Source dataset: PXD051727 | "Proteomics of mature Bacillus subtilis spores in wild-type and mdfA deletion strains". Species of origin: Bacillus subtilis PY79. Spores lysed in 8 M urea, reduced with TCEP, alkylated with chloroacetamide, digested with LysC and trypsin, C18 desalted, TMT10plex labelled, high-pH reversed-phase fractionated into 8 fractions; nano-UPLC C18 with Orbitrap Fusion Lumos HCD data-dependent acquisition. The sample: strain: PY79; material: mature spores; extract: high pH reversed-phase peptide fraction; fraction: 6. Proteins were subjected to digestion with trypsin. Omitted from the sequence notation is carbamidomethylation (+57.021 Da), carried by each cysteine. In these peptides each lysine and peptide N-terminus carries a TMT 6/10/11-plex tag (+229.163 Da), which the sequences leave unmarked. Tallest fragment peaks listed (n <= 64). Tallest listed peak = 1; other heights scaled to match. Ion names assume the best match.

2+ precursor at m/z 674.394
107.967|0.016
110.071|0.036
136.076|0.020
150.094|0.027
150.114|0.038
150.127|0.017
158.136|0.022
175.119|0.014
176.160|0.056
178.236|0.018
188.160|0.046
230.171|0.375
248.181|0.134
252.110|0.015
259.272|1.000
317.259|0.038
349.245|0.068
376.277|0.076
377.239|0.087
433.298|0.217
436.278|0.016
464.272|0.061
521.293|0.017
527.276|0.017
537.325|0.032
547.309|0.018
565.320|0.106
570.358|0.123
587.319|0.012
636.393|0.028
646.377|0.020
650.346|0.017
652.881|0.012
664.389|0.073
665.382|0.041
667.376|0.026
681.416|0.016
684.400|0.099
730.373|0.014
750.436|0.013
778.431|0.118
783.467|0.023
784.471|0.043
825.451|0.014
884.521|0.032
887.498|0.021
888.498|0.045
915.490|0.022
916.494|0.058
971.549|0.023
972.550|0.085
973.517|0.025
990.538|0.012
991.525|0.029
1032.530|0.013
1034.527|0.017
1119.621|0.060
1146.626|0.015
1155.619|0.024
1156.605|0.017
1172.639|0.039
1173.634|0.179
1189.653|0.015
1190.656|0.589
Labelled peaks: 110.071: immonium H, 230.171: whole tag, 349.245: a1, 376.277: y1, 377.239: b1, 433.298: y2, 436.278: a2, 464.272: b2, 537.325: a3, 547.309: b3-H2O, 565.320: b3, 570.358: y3, 636.393: a4, 646.377: b4-H2O, 664.389: b4, 667.376: y4-NH3, 684.400: y4, 750.436: a5, 778.431: b5, 783.467: y5, 884.521: y6, 887.498: a6, 915.490: b6, 971.549: y7
Best candidate: FSTVNHGK
Estimated confidence: secure, 99%
Modified residues: only the fixed ones; Formula: C55[13C]8H100N14[15N]2O16; Share of listed intensity explained: 37%; Bonds covered: 7 of 7; Taxon: Bacillus subtilis; Observed mass: 1346.773 Da